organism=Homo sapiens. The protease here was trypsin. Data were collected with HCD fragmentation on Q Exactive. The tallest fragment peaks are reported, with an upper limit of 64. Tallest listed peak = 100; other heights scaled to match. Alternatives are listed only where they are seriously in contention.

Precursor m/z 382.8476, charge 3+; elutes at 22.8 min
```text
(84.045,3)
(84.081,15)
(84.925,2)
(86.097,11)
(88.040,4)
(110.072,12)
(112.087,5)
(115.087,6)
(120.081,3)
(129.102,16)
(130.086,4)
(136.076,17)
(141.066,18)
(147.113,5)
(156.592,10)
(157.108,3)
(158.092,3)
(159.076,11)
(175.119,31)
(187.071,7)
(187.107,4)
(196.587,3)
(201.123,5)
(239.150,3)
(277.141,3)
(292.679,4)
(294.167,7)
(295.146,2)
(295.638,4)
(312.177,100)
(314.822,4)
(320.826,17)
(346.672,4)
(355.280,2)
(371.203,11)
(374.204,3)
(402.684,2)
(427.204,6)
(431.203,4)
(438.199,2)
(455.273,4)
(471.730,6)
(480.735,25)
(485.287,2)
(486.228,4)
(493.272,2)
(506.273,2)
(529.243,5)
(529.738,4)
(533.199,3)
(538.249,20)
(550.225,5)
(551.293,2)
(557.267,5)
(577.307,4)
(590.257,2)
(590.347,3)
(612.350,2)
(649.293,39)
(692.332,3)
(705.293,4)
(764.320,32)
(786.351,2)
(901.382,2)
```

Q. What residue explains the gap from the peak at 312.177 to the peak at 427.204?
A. Here the gap is 115.027, a match for aspartate (D) with its residue mass of 115.027.

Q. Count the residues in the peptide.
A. Length: 9 residues.

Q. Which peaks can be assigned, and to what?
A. 175.119 (y1 +R); 312.177 (y2 +H); 156.592 (y2^2+); 427.204 (y3 +D); 295.638 (y4^2+ +Y); 705.293 (y5 +D); 431.203 (y6^2+ +R); 480.735 (y7^2+ +V); 320.826 (y7^3+); 538.249 (y8^2+ +D); 187.071 (b2 +AD); 557.267 (b5 +VRD); 157.108 (y1-H2O); 158.092 (y1-NH3); 294.167 (y2-H2O); 471.730 (y7-H2O^2+); 529.243 (y8-H2O^2+); 529.738 (y8-NH3^2+); 159.076 (a2); 371.203 (int. DVR); 486.228 (int. DVRD); 550.225 (int. RDYD); 88.040 (immonium D); 110.072 (immonium H); 112.087 (immonium R-NH3); 136.076 (immonium Y)

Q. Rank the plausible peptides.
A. ADVRDYDHR, near certain, 99%